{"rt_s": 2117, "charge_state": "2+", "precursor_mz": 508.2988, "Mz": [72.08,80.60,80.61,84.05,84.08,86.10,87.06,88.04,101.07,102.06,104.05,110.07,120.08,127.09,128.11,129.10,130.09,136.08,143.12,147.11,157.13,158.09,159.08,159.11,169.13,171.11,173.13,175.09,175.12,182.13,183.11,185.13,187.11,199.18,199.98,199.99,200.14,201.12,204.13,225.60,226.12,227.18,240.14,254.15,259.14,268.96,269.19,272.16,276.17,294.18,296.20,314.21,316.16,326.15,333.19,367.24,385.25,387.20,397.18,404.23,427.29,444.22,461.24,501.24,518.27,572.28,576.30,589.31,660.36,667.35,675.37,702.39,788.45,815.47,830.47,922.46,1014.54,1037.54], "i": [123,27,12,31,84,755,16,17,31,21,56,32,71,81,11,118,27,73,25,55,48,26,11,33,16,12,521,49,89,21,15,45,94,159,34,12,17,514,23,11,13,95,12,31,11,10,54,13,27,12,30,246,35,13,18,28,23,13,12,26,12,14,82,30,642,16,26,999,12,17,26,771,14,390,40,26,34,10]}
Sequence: SIILAGGAGTR 99%
PTMs: none
Theoretical neutral mass: 1014.5822 Da
Share of listed intensity explained: 77%
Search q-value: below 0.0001
Observed mass: 1014.583 Da
Residues whose order the peaks leave open: S1-I2
Matched peaks:
m/z 86.10: L/I immonium
m/z 157.13: int(LA-CO)
m/z 158.09: y1-NH3
m/z 159.08: int(GT)
m/z 173.13: a2
m/z 175.12: y1
m/z 183.11: b2-H2O
m/z 185.13: int(LA)
m/z 199.18: int(II-CO)
m/z 201.12: b2
m/z 227.18: int(II)
m/z 259.14: y2-NH3
m/z 276.17: y2
m/z 296.20: b3-H2O
m/z 314.21: b3
m/z 316.16: y3-NH3
m/z 333.19: y3
m/z 387.20: y4-NH3
m/z 404.23: y4
m/z 427.29: b4
m/z 444.22: y5-NH3
m/z 461.24: y5
m/z 501.24: y6-NH3
m/z 518.27: y6
m/z 572.28: y7-NH3
m/z 589.31: y7
m/z 702.39: y8
m/z 815.47: y9

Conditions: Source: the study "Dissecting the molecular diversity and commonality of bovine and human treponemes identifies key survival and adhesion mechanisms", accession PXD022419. Sample details: organism: Treponema phagedenis; material: cell pellet. Peptides were generated by digestion with trypsin. The instrument was Q Exactive.